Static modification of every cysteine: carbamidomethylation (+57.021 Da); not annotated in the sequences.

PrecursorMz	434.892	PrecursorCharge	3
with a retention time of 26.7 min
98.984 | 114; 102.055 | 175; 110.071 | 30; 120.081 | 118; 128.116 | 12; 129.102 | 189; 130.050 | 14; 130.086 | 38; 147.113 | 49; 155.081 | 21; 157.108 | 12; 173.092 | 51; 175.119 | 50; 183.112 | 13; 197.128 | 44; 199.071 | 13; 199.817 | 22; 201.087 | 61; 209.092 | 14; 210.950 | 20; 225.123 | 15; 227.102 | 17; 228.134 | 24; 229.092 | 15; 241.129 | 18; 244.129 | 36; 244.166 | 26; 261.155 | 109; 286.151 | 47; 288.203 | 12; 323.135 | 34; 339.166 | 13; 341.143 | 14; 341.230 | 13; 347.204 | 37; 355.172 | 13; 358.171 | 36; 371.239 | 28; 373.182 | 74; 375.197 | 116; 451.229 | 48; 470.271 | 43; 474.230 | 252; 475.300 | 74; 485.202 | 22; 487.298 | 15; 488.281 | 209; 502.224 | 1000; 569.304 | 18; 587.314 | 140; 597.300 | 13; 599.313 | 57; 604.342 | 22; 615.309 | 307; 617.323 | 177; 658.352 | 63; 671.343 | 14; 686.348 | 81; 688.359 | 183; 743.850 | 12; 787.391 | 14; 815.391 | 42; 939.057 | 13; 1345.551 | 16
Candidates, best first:
1. RESEIAELNNK (very strong, 99%)
Mods: none
Chemical formula: C53H91N17O21
Matched intensity: 79%
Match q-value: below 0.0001
Neutral mass: 1301.654 Da
What each peak is: {"b4": 502.224, "b5": 615.309, "a4": 474.230, "y4": 488.281, "y1-H2O": 129.102, "y6": 688.359, "y5": 617.323, "imm E": 102.055, "a5": 587.314, "y3": 375.197, "y2": 261.155, "b6": 686.348, "b3": 373.182, "a6": 658.352, "internal AE": 201.087, "y5-H2O": 599.313, "internal AE-CO": 173.092, "y1": 147.113, "b2": 286.151, "y4-H2O": 470.271, "b7": 815.391, "y1-NH3": 130.086, "y3-NH3": 358.171, "y2-NH3": 244.129, "internal LN": 228.134, "b4-NH3": 485.202, "internal NN": 229.092, "a7": 787.391, "y6-NH3": 671.343, "b3-H2O": 355.172, "b5-H2O": 597.300}

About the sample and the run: The specimen is from Schistosoma mansoni. The sample: material: esophageal fragment of adult worm; time: adult, 45 days after mouse infection. Enzymatic digestion was performed using trypsin. Instrument = Q Exactive HF.